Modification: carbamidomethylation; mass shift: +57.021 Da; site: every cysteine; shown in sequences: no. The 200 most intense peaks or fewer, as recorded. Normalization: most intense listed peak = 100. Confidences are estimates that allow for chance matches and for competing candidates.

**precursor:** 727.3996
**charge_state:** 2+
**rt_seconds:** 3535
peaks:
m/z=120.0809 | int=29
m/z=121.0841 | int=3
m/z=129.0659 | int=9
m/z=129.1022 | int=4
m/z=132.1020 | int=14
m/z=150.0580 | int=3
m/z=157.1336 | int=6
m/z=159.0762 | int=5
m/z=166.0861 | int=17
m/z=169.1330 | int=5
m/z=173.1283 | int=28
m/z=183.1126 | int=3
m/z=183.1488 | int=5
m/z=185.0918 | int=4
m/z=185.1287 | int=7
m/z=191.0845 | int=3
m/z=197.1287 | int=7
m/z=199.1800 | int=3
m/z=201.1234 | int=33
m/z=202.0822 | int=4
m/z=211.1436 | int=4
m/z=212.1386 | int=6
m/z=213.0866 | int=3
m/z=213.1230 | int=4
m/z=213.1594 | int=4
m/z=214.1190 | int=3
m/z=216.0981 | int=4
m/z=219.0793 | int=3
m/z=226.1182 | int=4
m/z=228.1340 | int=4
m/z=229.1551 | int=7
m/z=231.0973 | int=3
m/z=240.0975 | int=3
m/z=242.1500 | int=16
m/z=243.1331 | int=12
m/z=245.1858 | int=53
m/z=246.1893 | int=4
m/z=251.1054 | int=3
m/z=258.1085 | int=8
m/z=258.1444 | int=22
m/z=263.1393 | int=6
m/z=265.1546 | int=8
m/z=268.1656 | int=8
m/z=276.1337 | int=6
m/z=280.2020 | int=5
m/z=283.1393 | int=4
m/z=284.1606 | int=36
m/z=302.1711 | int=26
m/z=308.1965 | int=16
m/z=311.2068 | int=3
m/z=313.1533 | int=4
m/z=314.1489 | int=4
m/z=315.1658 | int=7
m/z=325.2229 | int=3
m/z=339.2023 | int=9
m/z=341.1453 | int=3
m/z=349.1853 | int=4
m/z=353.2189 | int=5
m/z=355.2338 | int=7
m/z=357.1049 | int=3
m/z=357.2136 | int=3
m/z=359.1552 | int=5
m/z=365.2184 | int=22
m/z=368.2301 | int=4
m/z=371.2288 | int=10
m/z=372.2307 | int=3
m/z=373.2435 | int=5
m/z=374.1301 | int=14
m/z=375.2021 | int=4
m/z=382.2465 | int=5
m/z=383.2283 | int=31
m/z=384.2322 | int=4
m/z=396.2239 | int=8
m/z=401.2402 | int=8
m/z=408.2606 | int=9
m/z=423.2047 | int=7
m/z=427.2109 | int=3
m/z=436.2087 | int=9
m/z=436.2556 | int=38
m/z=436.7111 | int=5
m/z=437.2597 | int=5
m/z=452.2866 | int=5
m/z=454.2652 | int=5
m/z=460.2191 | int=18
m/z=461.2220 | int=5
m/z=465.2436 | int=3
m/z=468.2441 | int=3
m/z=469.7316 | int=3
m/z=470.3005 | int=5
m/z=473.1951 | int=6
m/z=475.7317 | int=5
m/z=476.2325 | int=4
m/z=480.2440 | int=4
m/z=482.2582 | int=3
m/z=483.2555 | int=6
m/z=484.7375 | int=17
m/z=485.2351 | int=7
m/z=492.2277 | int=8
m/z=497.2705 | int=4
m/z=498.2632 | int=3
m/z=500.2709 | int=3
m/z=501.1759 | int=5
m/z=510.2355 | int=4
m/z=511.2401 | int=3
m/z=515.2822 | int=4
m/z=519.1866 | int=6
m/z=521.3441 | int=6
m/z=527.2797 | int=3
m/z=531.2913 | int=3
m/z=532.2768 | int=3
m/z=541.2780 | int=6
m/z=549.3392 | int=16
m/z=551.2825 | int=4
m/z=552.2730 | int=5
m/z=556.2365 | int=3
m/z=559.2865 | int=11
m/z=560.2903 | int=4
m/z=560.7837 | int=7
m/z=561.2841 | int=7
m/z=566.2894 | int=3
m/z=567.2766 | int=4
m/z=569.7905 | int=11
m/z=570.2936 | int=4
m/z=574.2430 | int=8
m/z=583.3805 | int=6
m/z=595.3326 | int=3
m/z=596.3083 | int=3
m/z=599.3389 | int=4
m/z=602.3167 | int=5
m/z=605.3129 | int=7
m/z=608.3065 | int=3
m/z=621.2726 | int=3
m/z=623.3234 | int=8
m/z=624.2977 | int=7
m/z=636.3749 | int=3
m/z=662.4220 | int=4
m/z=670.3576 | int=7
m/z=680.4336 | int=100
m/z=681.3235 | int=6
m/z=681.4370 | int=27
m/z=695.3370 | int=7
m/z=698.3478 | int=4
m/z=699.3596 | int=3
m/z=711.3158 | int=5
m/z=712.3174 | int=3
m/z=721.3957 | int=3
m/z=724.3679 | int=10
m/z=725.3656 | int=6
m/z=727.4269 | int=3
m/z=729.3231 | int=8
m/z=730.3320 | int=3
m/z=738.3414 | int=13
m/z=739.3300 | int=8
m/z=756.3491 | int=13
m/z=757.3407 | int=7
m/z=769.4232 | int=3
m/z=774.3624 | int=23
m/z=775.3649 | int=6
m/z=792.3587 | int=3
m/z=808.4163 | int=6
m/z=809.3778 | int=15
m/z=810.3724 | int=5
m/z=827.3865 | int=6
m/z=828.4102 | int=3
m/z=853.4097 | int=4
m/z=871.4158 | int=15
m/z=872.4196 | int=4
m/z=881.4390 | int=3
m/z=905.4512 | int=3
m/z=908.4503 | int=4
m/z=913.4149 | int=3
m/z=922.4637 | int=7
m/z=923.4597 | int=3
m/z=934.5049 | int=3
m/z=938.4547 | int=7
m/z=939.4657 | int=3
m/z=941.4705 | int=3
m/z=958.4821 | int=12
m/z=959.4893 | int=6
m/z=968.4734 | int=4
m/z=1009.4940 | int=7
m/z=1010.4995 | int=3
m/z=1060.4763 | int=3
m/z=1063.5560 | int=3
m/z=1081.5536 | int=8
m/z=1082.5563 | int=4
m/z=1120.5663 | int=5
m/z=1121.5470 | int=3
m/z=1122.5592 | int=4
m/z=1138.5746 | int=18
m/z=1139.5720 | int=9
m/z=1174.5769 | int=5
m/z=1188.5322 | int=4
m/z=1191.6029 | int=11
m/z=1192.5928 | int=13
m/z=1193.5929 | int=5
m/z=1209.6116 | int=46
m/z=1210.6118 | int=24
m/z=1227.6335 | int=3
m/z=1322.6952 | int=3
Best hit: SLTVNSGDPPLGALL
Chance of being right: 99%
Formula: C64H108N16O22
Calculated monoisotopic mass: 1452.7824 Da
Matched intensity: 52%
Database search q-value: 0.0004
Protein match: Bifunctional glutamate/proline--tRNA ligase (EPRS1, P07814)
Order taken from the database: S1-L2, G7-D8
Peak annotations: int GA = 129.0659; y1 = 132.1020; int AL-CO = 157.1336; a2 = 173.1283; b2-H2O = 183.1126; int PL-CO = 183.1488; int DP-CO = 185.0918; int AL = 185.1287; b2 = 201.1234; int NS = 202.0822; int PL = 211.1436; int DP = 213.0866; int VN = 214.1190; int LGA = 242.1500; y2 = 245.1858; y2 isotope = 246.1893; int PLG = 268.1656; b3-H2O = 284.1606; b3 = 302.1711; int PPL = 308.1965; int TVN = 315.1658; int PLGA = 339.2023; y4-H2O = 355.2338; int PPLG = 365.2184; y4 = 373.2435; int NSGD = 374.1301; b4-H2O = 383.2283; b4-H2O isotope = 384.2322; b4 = 401.2402; int PPLGA = 436.2556; int PPLGA isotope = 437.2597; int PLGAL = 452.2866; b5-H2O = 497.2705; b5 = 515.2822; int PPLGAL = 549.3392; y6 = 583.3805; b6 = 602.3167; y7 = 680.4336; y7 isotope = 681.4370; b8-H2O = 756.3491; b8-NH3 = 757.3407; b8 = 774.3624; b8 isotope = 775.3649; b9-H2O = 853.4097; b9 = 871.4158; b9 isotope = 872.4196; b10 = 968.4734; b11 = 1081.5536; b11 isotope = 1082.5563; b12-H2O = 1120.5663; b12-NH3 = 1121.5470; b12-NH3 isotope = 1122.5592; b12 = 1138.5746; b12 isotope = 1139.5720; b13-H2O = 1191.6029; b13-NH3 = 1192.5928; b13-NH3 isotope = 1193.5929; b13 = 1209.6116; b13 isotope = 1210.6118; b14 = 1322.6952

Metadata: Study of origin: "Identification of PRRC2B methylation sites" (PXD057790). The sample is from Homo sapiens. Sample details: strain: HEK 293T; extract: chymotrypsin digest. The protease here was chymotrypsin. Spectra were recorded on Q Exactive using HCD fragmentation.